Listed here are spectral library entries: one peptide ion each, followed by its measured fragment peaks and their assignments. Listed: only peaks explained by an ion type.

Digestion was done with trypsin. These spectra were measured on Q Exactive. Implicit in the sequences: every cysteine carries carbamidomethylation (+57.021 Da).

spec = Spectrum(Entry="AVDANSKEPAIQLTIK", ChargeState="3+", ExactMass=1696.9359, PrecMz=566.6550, x=np.array([143.118,129.103,883.557,171.114,147.113,130.087,286.141,101.071,474.328,102.056,602.390,1012.600,410.239,361.244,301.115,388.147,715.472,442.285,260.198,313.186,459.218,523.325]), intensity=np.array([1.00,0.52,0.30,0.27,0.20,0.18,0.09,0.09,0.08,0.08,0.07,0.07,0.06,0.05,0.04,0.04,0.04,0.04,0.03,0.03,0.03,0.03]), label=["a2+","y1-H2O+","y8+","b2+","y1+","y1-NH3+","b3+","Q immonium","y4+","E immonium","y5+","y9+","internal PAIQ","y3+","internal DAN","internal DANS","y6+","y8++","y2+","internal AIQ","internal NSKE","internal PAIQL"])
Confidence: 99%

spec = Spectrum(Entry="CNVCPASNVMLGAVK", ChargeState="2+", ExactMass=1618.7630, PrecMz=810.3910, x=np.array([275.081,374.150,1086.595,133.043,329.128,346.154,258.054,374.237,618.362,1246.618,487.323,147.113,129.102,370.171,600.279,357.122,169.097,246.181,301.151,130.086,256.128,717.425,918.510,141.102,257.069,356.139,831.472,345.159,186.124,238.119,214.119,247.085]), intensity=np.array([1.00,0.55,0.50,0.32,0.20,0.19,0.17,0.14,0.14,0.13,0.12,0.08,0.08,0.07,0.07,0.06,0.06,0.05,0.05,0.04,0.04,0.04,0.03,0.03,0.03,0.03,0.03,0.02,0.02,0.02,0.02,0.02]), label=["b2+","b3+","y11+","a1+","internal CPA","a3+","b2-NH3+","y4+","y6+","y12+","y5+","y1+","y1-H2O+","internal PASN","internal PASNVM","b3-NH3+","internal PA","y2+","internal SNV","y1-NH3+","internal PAS","y7+","y9+","internal PA-CO","b2-H2O+","b3-H2O+","y8+","internal NVM","internal NV-CO","internal PAS-H2O","internal NV","a2+"])
Confidence: 99%

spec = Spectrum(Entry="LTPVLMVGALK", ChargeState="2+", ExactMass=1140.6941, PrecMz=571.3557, x=np.array([731.449,197.129,927.569,187.144,618.365,830.517,388.256,310.213,487.325,215.139,147.113,260.197,129.103,130.086,441.252,359.176,540.321,245.131,331.235,228.134,597.345,341.218,313.224,344.201,213.160,217.137,185.129,185.165,242.150,157.133,288.138,203.122,104.053,401.221,231.116]), intensity=np.array([1.00,0.65,0.42,0.38,0.38,0.36,0.34,0.34,0.33,0.23,0.22,0.16,0.16,0.12,0.11,0.10,0.09,0.08,0.07,0.07,0.07,0.07,0.06,0.05,0.05,0.05,0.05,0.04,0.04,0.04,0.03,0.03,0.03,0.03,0.02]), label=["y7+","b2-H2O+","y9+","a2+","y6+","y8+","y4+","internal PVL","y5+","b2+","y1+","y2+","y1-H2O+","y1-NH3+","internal PVLM","internal MVGA","internal PVLMV","internal LM","y3+","internal VGA","internal PVLMVG","internal VGAL","y3-H2O+","internal VLM","internal VL","internal LM-CO","internal AL","internal VL-CO","internal GAL","internal AL-CO","internal MVG","internal MV-CO","M immonium","internal LMVG","internal MV"])
Confidence: 99%

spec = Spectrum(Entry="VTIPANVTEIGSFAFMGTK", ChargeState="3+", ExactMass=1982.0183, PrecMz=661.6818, x=np.array([120.081,283.140,186.087,945.446,382.209,436.222,654.329,183.113,305.182,102.056,583.294,215.139,201.124,147.113,173.129,169.097,197.129,207.113,130.087,612.301,1058.530,296.197,183.149,258.145,888.426,211.144,801.393,141.103,219.112,483.255,186.123,248.160,363.167,274.118,213.087,578.327,927.435,231.097,594.285,191.118,214.119,240.134,235.108,292.129]), intensity=np.array([1.00,0.82,0.60,0.55,0.40,0.38,0.36,0.35,0.33,0.32,0.31,0.30,0.27,0.26,0.25,0.24,0.24,0.23,0.17,0.17,0.17,0.17,0.16,0.16,0.15,0.15,0.14,0.14,0.12,0.12,0.12,0.11,0.11,0.10,0.10,0.10,0.09,0.09,0.09,0.08,0.08,0.08,0.07,0.06]), label=["F immonium","y5-H2O++","internal AN","y9+","internal PANV","y4+","y6+","b2-H2O+","y3+","E immonium","y5+","internal TI","b2+","y1+","a2+","internal PA","internal TI-H2O","internal SF-CO","y1-NH3+","internal PANVTE","y10+","b3-H2O+","internal IP-CO","internal IGS","y8+","internal IP","y7+","internal PA-CO","internal FA","internal PANVT","internal NV-CO","y2+","internal GSFA","internal GSF-H2O","internal TE-H2O","b6-H2O+","y9-H2O+","internal TE","y11++","internal FA-CO","internal NV","internal IGS-H2O","internal SF","internal GSF"])
Confidence: 99%

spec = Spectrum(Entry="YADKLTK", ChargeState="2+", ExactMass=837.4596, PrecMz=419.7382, x=np.array([136.076,129.102,207.113,675.405,428.251,248.161,130.086,147.113,361.244,604.366,489.340,244.130,235.108,315.166,357.214,230.151,343.234]), intensity=np.array([1.00,0.25,0.17,0.13,0.09,0.08,0.07,0.06,0.06,0.06,0.05,0.04,0.04,0.03,0.03,0.02,0.01]), label=["Y immonium","y1-H2O+","a2+","y6+","internal ADKL","y2+","y1-NH3+","y1+","y3+","y5+","y4+","internal DK","b2+","internal ADK","internal DKL","y2-H2O+","y3-H2O+"])
Confidence: 99%